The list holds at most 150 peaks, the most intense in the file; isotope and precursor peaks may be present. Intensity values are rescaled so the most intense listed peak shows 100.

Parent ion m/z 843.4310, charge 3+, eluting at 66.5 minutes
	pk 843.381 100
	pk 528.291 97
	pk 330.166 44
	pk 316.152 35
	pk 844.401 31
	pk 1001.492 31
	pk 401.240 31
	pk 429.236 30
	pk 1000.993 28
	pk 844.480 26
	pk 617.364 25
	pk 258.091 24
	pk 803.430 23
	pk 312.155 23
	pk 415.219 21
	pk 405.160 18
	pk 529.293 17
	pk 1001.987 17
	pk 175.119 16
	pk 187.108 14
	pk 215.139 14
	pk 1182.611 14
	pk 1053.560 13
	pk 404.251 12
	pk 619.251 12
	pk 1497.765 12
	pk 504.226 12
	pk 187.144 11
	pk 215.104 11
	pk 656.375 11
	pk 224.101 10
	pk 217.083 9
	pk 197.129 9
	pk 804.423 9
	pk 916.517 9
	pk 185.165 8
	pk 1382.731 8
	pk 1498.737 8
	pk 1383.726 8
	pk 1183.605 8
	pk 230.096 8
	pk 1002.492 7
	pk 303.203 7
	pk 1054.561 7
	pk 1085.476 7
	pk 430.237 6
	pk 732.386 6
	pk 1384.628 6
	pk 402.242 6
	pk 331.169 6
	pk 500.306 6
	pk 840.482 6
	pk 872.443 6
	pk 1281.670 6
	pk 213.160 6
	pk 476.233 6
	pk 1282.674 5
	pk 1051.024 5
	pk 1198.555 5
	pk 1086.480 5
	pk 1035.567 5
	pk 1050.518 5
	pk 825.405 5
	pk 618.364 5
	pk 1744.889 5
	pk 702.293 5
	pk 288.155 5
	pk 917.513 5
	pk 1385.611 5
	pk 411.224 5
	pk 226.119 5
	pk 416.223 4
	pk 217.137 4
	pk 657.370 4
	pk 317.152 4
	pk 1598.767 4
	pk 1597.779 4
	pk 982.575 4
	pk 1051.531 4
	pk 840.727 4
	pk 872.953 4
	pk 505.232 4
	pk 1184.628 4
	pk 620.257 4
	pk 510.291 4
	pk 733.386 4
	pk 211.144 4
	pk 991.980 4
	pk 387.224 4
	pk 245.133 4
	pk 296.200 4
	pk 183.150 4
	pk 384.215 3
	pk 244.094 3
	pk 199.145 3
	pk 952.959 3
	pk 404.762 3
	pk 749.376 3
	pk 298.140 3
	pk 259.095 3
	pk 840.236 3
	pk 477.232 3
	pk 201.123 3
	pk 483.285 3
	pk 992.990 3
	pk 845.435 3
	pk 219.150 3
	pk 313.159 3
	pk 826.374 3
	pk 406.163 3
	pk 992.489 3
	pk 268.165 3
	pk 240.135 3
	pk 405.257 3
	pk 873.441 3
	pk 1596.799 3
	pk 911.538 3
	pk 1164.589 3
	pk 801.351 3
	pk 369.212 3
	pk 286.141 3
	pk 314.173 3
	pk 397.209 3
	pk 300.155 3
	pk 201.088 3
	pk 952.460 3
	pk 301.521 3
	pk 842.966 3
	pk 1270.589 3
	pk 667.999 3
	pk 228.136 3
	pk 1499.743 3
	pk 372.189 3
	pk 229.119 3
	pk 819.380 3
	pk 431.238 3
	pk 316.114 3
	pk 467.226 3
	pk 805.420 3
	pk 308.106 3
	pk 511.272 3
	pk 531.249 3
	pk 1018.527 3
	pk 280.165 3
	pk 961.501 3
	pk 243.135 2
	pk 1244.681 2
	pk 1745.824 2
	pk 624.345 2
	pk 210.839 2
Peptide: ITDVVPC[Carbamidomethyl]FVDTVEHIADGGVTGVK, probability 0.99
PTMs: carbamidomethylation on C7
Intensity explained: 50%
Taxon: Streptomyces peucetius
Annotation: 303.203 is y3 +GVK; 404.251 is y4 +T; 617.364 is y7 +GGV; 732.386 is y8 +D; 803.430 is y9 +A; 916.517 is y10 +I; 1053.560 is y11 +H; 1182.611 is y12 +E; 1281.670 is y13 +V; 1382.731 is y14 +T; 1497.765 is y15 +D; 749.376 is y15++; 1596.799 is y16 +V; 872.443 is y17++ +F; 952.460 is y18++ +C[Carbamidomethyl]; 1000.993 is y19++ +P; 1050.518 is y20++ +V; 215.139 is b2 +IT; 330.166 is b3 +D; 429.236 is b4 +V; 387.224 is y4-NH3; 1035.567 is y11-H2O; 1164.589 is y12-H2O; 991.980 is y19-H2O++; 197.129 is b2-H2O; 312.155 is b3-H2O; 411.224 is b4-H2O; 510.291 is b5-H2O; 187.144 is a2; 401.240 is a4; 244.094 is internal-ADG; 298.140 is internal-TDV-H2O; 300.155 is internal-IAD; 314.173 is internal-DVV; 316.152 is internal-TDV; 405.160 is internal-PC[Carbamidomethyl]F; 415.219 is internal-TDVV; 467.226 is internal-TVEH; 504.226 is internal-VPC[Carbamidomethyl]F; 619.251 is internal-PC[Carbamidomethyl]FVD; 313.159 is b3-H2O 13C; 317.152 is internal-TDV 13C; 331.169 is b3 13C; 402.242 is a4 13C; 405.257 is y4 13C; 406.163 is internal-PC[Carbamidomethyl]F 13C; 416.223 is internal-TDVV 13C; 430.237 is b4 13C; 431.238 is b4 13C2; 505.232 is internal-VPC[Carbamidomethyl]F 13C; 618.364 is y7 13C; 620.257 is internal-PC[Carbamidomethyl]FVD 13C; 733.386 is y8 13C; 917.513 is y10 13C; 952.959 is y18++ 13C; 992.489 is y19-H2O++ 13C; 992.990 is y19-H2O++ 13C2; 1001.492 is y19++ 13C; 1001.987 is y19++ 13C2; 1002.492 is y19++ 13C3; 1051.024 is y20++ 13C; 1051.531 is y20++ 13C2; 1054.561 is y11 13C; 1183.605 is y12 13C; 1282.674 is y13 13C; 1383.726 is y14 13C

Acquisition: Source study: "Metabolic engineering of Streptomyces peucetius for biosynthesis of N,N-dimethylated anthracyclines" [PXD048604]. Derived from Streptomyces peucetius subsp. caesius. The proteins underwent trypsin digestion. Note that the data were acquired on Q Exactive HF with HCD fragmentation.